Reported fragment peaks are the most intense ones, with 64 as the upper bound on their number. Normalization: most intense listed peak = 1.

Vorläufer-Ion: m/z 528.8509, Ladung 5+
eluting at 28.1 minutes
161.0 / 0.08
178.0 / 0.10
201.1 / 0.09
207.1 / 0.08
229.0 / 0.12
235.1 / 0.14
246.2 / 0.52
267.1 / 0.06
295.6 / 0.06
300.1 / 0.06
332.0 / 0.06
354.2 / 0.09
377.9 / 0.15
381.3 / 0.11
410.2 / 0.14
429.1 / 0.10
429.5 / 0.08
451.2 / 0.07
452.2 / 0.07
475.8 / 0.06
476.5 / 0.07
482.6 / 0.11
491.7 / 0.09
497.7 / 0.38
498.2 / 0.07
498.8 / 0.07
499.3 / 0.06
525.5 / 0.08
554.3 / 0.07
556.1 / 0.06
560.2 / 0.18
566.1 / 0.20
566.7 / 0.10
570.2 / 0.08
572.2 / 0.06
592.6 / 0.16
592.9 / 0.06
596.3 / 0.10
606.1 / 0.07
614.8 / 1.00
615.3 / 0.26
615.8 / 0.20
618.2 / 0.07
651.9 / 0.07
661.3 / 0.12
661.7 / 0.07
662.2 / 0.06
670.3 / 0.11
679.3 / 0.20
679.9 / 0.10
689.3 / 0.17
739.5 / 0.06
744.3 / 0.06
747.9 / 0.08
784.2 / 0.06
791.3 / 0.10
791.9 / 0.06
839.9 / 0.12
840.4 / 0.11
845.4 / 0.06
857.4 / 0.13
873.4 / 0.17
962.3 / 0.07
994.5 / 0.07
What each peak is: {"596.3": "y5", "857.4": "y7", "994.5": "y8", "497.7": "y8++", "614.8": "y10++", "747.9": "y12++", "791.3": "y13++", "839.9": "y14++", "295.6": "b4++", "744.3": "b6", "962.3": "b8", "410.2": "y3-H2O", "572.2": "b4-H2O", "873.4": "b7-H2O", "246.2": "a2", "670.3": "b5-NH3 or y11-H2O++", "679.3": "y11++ or y6-H2O"}
Match: C[Carbamidomethyl]IC[Carbamidomethyl]RPGFAPSHEPHHC[Carbamidomethyl]TPARPR
Estimated probability: 99%
Modifications: carbamidomethylation on C1, carbamidomethylation on C3 and carbamidomethylation on C16
Molecular formula: C111H170N40O30S3
Precursor error: +0.5 ppm
Share of listed intensity explained: 43%
Cleavages seen: 9 of 21
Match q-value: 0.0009
Order not fixed by the main ion series: C1-R4, P5-G6, F7-A8, H11-E12, P13-H14, C16-T17, P18-R22

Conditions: Protein cleavage by trypsin. Peptide fragmentation: HCD. Expect fragment mass errors of up to 0.5 m/z.